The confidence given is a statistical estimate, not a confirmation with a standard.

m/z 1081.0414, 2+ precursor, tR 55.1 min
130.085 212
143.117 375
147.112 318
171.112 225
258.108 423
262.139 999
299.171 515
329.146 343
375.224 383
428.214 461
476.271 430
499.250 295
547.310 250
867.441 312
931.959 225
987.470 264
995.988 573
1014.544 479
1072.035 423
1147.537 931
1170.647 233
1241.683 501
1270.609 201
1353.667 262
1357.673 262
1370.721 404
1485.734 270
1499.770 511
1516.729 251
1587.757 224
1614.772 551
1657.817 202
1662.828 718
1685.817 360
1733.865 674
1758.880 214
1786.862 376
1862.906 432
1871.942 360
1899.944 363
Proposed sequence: AVQEAYEEARPLQEATIDK
Conf.: 99%
Other possibilities: none
Modifications: none; Calculated mass: 2160.0699 Da; Cleavages seen: 16 of 18; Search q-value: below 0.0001; From protein: Rhoptry neck protein RON5 (RON5, S8ERS3)
Ions assigned:
y(1)-NH3+ 130.09
a(2)+ 143.12
y(1)+ 147.11
b(2)+ 171.11
internal-QE 258.11
y(2)+ 262.14
b(3)+ 299.17
internal-QEA 329.15
y(3)+ 375.22
b(4)+ 428.21
y(4)+ 476.27
b(5)+ 499.25
y(5)+ 547.31
y(15)++ 867.44
y(16)++ 931.96
y(17)-NH3++ 987.47
y(17)++ 995.99
y(9)+ 1014.54
prec-H2O++ 1072.04
b(10)+ 1147.54
y(10)+ 1170.65
y(11)+ 1241.68
b(12)+ 1357.67
y(12)+ 1370.72
b(13)+ 1485.73
y(13)+ 1499.77
b(14)+ 1614.77
a(15)+ 1657.82
y(14)+ 1662.83
b(15)+ 1685.82
y(15)+ 1733.87
b(16)+ 1786.86
y(16)+ 1862.91
a(17)+ 1871.94
b(17)+ 1899.94

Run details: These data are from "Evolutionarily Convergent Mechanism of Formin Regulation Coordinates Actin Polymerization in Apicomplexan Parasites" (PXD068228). The sample derives from Toxoplasma gondii ME49. Protease for the digest: trypsin. The measurements were made on Orbitrap Eclipse.